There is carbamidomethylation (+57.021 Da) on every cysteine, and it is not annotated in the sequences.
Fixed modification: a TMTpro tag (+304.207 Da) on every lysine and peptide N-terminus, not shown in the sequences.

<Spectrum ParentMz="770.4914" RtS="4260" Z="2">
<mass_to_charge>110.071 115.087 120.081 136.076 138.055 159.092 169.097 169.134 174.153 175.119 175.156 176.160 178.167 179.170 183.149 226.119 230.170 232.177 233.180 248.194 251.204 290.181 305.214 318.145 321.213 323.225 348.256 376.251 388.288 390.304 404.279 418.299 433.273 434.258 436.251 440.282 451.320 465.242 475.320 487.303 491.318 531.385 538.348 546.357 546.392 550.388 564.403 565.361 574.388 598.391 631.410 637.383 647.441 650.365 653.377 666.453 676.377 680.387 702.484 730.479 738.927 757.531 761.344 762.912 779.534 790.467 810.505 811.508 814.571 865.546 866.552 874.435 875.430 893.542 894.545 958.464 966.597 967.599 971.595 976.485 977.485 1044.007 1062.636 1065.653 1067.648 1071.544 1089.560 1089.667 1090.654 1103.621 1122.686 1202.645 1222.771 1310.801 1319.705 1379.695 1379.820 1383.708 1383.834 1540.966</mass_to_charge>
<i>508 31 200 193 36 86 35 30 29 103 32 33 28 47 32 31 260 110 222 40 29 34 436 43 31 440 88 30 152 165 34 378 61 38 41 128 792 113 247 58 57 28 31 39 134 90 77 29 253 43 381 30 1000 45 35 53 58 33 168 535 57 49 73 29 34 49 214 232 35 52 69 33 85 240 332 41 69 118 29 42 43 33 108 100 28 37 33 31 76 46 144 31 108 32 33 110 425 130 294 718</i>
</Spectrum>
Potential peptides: {"LGVGVYPVK": "99%"}
PTMs: only the fixed ones
Elemental formula: C61[13C]14H124N12[15N]4O17
Monoisotopic mass: 1538.9681 Da
Share of listed intensity explained: 43%
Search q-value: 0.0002
Measured neutral mass: 1538.968 Da
Annotation:
| m/z | ion |
|---|---|
| 136.08 | imm(Y) |
| 305.21 | tag ion |
| 390.30 | a1 |
| 418.30 | b1 |
| 451.32 | y1 |
| 475.32 | b2 |
| 546.39 | a3 |
| 550.39 | y2 |
| 574.39 | b3 |
| 631.41 | b4 |
| 647.44 | y3 |
| 702.48 | a5 |
| 730.48 | b5 |
| 810.51 | y4 |
| 865.55 | a6 |
| 893.54 | b6 |
| 966.60 | y6 |
| 1089.67 | b8 |
| 1122.69 | y8 |

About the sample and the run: Organism(s): Rattus norvegicus. The sample: material: hippocampus; time: aged (70 weeks old at start); tmt mix: ethanol gavage and water gavage rats; fraction: 20. Digest: trypsin. Instrument for these spectra: Q Exactive HF.